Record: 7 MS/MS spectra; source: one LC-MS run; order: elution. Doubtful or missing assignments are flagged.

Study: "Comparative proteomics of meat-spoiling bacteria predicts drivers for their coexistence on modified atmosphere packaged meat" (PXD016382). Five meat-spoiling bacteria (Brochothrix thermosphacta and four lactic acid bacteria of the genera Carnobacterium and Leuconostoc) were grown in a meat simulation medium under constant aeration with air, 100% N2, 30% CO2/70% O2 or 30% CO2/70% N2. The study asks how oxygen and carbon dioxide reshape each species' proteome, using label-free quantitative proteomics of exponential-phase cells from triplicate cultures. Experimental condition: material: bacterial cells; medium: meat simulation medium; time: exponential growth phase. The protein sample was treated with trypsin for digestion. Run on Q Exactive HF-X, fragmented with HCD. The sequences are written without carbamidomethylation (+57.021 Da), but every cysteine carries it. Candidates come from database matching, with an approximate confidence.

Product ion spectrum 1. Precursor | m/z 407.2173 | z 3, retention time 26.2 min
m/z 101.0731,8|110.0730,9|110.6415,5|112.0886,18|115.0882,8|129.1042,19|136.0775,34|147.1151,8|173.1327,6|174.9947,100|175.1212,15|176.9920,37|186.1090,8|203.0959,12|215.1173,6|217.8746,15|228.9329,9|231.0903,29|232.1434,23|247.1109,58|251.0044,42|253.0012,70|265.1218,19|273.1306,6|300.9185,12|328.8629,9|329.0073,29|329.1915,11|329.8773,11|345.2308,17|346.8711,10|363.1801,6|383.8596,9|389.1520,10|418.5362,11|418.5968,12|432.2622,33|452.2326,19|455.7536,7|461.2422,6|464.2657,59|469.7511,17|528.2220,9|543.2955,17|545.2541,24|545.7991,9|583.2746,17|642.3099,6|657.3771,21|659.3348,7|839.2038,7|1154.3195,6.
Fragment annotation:
y1 +R: 175.1212
y2 +G: 232.1434
y3 +I: 345.2308
y4 +S: 432.2622
y6 +PQ: 657.3771
y6++: 329.1915
y8++ +NR: 464.2657
y9++ +Y: 545.7991
y2-NH3: 215.1173
y5-NH3: 543.2955
y8-NH3++: 455.7536
b3-H2O: 389.1520
b4-H2O: 545.2541
b4-H2O++: 273.1306
b5-H2O: 642.3099
a2: 265.1218
immonium Q: 101.0731
immonium R-NH3: 112.0886
immonium Y: 136.0775
Best candidate: EYNRPQSIGR
Estimated confidence: almost certain, 99%
Formula: C51H82N18O17; Share of listed intensity explained: 35%; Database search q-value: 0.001; Taxon: Brochothrix thermosphacta

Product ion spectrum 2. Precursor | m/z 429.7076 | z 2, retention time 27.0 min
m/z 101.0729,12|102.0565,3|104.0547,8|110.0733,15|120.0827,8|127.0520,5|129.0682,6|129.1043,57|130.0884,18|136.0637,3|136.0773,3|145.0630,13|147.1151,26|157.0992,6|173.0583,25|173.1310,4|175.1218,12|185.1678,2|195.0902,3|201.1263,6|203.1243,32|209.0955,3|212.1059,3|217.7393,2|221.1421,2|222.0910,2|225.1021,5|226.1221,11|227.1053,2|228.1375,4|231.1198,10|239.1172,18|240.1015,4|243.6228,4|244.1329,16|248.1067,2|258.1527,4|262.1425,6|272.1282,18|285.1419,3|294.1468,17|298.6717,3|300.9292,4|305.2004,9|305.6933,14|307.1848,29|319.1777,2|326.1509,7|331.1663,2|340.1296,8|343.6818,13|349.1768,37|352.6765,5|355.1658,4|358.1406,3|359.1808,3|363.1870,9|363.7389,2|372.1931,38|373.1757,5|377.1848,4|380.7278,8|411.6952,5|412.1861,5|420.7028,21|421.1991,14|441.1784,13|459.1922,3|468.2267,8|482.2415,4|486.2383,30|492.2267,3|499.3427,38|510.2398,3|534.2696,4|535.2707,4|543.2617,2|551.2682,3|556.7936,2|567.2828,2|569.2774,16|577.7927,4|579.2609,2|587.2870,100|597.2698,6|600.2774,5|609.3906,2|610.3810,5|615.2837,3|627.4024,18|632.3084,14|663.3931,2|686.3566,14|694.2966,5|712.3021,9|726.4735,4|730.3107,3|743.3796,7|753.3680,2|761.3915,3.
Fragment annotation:
y1 +K: 147.1151
y2 +D: 262.1425
y3 +S: 349.1768
y4 +H: 486.2383
y4++: 243.6228
y5 +T: 587.2870
y5++: 294.1468
y6 +V: 686.3566
y6++: 343.6818
y7 +G: 743.3796
y7++: 372.1931
b2 +DG: 173.0583
b3 +V: 272.1282
b4 +T: 373.1757
b5 +H: 510.2398
b6 +S: 597.2698
b7 +D: 712.3021
y1-H2O: 129.1043
y1-NH3: 130.0884
y3-H2O: 331.1663
y4-H2O: 468.2267
y5-H2O: 569.2774
y5-H2O++: 285.1419
y7-H2O++: 363.1870
b4-H2O: 355.1658
b5-H2O: 492.2267
b6-H2O: 579.2609
a2: 145.0630
a3: 244.1329
a5: 482.2415
precursor-H2O++: 420.7028
internal GV: 157.0992
internal VT-CO: 173.1310
internal VT: 201.1263
internal HS: 225.1021
internal TH: 239.1172
internal THS: 326.1509
internal HSD: 340.1296
internal THSD: 441.1784
immonium H: 110.0733
Best candidate: DGVTHSDK
Estimated confidence: almost certain, 99%
Formula: C34H55N11O15; Share of listed intensity explained: 61%; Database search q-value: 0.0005; Taxon: Brochothrix thermosphacta

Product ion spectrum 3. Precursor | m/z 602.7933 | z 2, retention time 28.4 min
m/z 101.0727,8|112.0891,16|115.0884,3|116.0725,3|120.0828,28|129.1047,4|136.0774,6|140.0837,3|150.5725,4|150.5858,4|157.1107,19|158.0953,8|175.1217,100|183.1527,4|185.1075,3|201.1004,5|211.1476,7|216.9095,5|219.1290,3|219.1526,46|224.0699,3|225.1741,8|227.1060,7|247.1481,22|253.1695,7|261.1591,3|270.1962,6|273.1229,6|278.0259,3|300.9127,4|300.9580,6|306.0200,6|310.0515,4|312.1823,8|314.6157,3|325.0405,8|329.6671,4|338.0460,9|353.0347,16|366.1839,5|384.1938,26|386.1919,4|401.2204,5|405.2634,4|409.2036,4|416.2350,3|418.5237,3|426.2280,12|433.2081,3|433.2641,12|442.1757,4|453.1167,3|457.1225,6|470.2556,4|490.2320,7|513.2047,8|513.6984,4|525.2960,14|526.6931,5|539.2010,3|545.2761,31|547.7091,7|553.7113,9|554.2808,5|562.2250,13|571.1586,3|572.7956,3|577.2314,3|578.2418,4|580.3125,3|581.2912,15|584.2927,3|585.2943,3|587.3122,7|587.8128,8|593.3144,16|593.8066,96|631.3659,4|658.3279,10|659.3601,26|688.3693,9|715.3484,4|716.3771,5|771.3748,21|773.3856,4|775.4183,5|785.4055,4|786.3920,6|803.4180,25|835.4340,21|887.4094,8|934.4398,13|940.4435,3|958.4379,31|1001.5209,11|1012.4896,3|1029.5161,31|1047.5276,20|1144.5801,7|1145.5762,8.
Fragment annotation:
y3 +GGK: 261.1591
y8: 658.3279
y8++: 329.6671
y11 +N[+0.9840]GG: 887.4094
y12 +A: 958.4379
b2 +FV: 247.1481
b4 +AN[+0.9840]: 433.2081
b5 +G: 490.2320
b8 +GPA: 715.3484
y1-H2O: 129.1047
y12-H2O: 940.4435
a2: 219.1526
immonium F: 120.0828
Best candidate: FVAN[+0.9840]GGPAGGDGGK
Estimated confidence: about even, 60%

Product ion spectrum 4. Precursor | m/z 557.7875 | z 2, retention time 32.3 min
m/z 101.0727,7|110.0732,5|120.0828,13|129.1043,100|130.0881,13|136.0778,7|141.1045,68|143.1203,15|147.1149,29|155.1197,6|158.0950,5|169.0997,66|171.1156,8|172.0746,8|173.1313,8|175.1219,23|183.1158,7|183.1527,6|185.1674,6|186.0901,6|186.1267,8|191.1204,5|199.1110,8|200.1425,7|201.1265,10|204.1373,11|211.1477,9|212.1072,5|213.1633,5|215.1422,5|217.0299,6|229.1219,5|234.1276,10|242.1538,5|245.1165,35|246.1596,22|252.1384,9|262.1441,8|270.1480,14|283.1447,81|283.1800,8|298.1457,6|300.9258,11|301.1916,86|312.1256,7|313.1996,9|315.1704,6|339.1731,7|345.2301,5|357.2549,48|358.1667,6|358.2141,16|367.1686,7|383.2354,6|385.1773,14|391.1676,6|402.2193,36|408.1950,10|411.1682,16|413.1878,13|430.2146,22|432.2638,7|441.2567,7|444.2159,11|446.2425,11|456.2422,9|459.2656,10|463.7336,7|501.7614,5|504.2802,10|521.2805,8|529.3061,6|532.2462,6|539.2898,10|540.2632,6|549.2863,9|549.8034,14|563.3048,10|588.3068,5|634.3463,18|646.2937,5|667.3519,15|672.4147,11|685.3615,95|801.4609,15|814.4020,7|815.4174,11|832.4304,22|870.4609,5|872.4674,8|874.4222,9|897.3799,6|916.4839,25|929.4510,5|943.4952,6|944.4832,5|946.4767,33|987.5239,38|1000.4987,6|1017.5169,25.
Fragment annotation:
y1 +K: 147.1149
y2 +G: 204.1373
y3 +P: 301.1916
y5 +GT: 459.2656
y6 +E: 588.3068
y7 +P: 685.3615
y8 +F: 832.4304
y9 +N: 946.4767
y10 +A: 1017.5169
b2 +PA: 169.0997
b3 +N: 283.1447
b4 +F: 430.2146
y1-H2O: 129.1043
y1-NH3: 130.0881
y2-H2O: 186.1267
y3-H2O: 283.1800
y5-H2O: 441.2567
y7-H2O: 667.3519
y9-NH3: 929.4510
b4-NH3: 413.1878
a2: 141.1045
a4: 402.2193
internal AN-CO: 158.0950
internal TP-CO: 171.1156
internal AN: 186.0901
internal TP: 199.1110
internal PEGT: 385.1773
immonium F: 120.0828
Best candidate: PANFPEGTPGK
Estimated confidence: almost certain, 99%
Formula: C50H75N13O16; Share of listed intensity explained: 53%; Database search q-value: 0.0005; Taxon: Brochothrix thermosphacta

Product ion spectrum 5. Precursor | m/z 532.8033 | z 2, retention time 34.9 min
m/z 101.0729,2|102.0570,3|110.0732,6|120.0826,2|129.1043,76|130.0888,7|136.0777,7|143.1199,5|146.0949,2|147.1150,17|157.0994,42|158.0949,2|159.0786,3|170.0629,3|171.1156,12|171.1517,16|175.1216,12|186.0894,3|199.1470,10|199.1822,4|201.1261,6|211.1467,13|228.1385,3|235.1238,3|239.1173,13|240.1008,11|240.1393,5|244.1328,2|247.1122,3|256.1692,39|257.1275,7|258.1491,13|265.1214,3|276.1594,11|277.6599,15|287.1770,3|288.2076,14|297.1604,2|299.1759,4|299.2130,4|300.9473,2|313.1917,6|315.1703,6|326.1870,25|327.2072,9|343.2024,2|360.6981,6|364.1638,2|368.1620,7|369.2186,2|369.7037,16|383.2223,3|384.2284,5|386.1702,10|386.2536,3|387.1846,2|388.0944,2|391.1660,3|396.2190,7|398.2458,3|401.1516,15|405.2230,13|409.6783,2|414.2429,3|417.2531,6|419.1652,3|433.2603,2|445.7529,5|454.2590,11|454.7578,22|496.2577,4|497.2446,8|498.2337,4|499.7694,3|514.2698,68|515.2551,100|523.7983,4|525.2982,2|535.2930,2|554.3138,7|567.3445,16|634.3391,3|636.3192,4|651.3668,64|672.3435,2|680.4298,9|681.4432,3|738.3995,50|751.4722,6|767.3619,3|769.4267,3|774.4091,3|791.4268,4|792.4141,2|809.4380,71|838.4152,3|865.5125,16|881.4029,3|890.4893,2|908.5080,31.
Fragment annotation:
y1 +R: 175.1216
y2 +L: 288.2076
y3 +E: 417.2531
y4 +H: 554.3138
y5 +P: 651.3668
y5++: 326.1870
y6 +S: 738.3995
y6++: 369.7037
y7 +A: 809.4380
y7++: 405.2230
y8 +V: 908.5080
y8++: 454.7578
b2 +GV: 157.0994
b3 +V: 256.1692
b4 +A: 327.2072
b5 +S: 414.2429
b9: 890.4893
y1-NH3: 158.0949
y5-NH3: 634.3391
y6-H2O++: 360.6981
y7-H2O: 791.4268
y7-NH3: 792.4141
y7-H2O++: 396.2190
y8-H2O++: 445.7529
a2: 129.1043
a4: 299.2130
precursor-H2O++: 523.7983
internal VA-CO: 143.1199
internal AS: 159.0786
internal VA: 171.1156
internal VV-CO: 171.1517
internal VV: 199.1470
internal PH: 235.1238
internal VAS-H2O: 240.1393
internal VAS: 258.1491
internal PHE: 364.1638
immonium E: 102.0570
immonium H: 110.0732
Best candidate: GVVASPHELR
Estimated confidence: almost certain, 99%
Formula: C46H77N15O14; Share of listed intensity explained: 55%; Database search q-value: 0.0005

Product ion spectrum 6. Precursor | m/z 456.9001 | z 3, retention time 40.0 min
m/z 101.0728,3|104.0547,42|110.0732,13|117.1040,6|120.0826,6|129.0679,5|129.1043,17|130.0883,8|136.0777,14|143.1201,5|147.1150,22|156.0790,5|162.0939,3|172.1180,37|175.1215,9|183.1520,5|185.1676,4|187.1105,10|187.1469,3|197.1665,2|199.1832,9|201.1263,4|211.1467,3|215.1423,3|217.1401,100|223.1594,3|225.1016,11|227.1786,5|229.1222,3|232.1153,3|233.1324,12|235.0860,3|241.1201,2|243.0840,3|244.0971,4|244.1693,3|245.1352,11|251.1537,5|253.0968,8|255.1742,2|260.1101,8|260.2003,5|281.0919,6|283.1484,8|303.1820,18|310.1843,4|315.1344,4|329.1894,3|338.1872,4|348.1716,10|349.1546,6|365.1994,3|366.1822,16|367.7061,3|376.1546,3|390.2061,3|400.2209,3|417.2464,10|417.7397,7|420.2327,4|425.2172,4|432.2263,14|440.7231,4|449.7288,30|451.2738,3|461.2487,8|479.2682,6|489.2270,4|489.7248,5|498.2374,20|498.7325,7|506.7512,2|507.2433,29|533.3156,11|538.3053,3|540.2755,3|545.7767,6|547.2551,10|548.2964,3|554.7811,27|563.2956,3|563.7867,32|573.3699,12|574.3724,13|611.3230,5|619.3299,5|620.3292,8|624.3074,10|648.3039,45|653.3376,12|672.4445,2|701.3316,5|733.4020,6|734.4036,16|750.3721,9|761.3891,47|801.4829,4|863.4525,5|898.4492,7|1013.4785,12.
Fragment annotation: nothing assigned
Best candidate: not identified

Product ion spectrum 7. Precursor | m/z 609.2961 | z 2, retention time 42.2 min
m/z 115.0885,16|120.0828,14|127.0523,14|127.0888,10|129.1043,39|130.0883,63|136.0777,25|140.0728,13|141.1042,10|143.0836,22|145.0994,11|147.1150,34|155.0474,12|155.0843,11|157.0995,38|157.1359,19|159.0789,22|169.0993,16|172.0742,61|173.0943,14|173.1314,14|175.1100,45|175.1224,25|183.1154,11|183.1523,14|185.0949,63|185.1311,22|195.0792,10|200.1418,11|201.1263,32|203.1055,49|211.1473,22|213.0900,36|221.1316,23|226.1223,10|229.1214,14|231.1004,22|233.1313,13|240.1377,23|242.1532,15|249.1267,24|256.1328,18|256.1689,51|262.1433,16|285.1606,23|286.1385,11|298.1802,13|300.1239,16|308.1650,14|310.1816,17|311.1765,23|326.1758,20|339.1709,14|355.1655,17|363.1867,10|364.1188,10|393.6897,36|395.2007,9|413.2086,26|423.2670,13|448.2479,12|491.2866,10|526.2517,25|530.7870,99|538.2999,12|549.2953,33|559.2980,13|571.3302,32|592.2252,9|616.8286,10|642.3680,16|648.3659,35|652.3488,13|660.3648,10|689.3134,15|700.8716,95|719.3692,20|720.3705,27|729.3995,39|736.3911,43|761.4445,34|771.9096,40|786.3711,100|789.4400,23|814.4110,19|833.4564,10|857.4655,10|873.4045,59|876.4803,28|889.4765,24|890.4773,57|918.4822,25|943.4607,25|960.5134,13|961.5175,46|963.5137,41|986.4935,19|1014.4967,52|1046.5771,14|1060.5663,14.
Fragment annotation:
y1 +R: 175.1224
y3 +MG: 363.1867
y4 +Y: 526.2517
y5 +Y: 689.3134
y6 +P: 786.3711
y6++: 393.6897
y7 +S: 873.4045
y8 +I: 986.4935
b2 +ET: 231.1004
b2-H2O: 213.0900
b3-H2O: 326.1758
b4-H2O: 413.2086
a2: 203.1055
immonium Y: 136.0777
Best candidate: ETISPYYMGR with an M+1 precursor
Estimated confidence: almost certain, 99%
Formula: C54H81N13O17S; Share of listed intensity explained: 18%; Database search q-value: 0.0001